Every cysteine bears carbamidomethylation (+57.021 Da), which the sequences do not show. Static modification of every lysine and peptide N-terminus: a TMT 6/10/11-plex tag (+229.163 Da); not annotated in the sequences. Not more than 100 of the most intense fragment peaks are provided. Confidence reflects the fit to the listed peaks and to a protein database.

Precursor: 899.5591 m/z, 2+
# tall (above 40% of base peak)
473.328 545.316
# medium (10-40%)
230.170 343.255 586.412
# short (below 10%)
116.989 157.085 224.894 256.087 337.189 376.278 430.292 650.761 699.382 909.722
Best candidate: LSDPGISITVLPK
Reliability: 99%
PTMs: only the fixed ones
Elemental formula: C77[13C]8H146N16[15N]2O23
Calculated monoisotopic mass: 1797.1017 Da
Matched intensity: 86%
Bonds covered: 7 of 12
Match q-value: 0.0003
Peaks accounted for:
376.28: y1+ +K
473.33: y2+ +P
586.41: y3+ +L
343.26: b1+ +L
430.29: b2+ +S
545.32: b3+ +D
699.38: b5+ +PG
230.17: whole tag

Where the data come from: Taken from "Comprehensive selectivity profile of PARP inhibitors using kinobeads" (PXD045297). The sample was prepared from Homo sapiens. Sample conditions: material: lysate mix of HEK293, K-562, HepG2 cells and placenta; method: kinobeads pull-down, TMT labelled. Digestion enzyme: trypsin.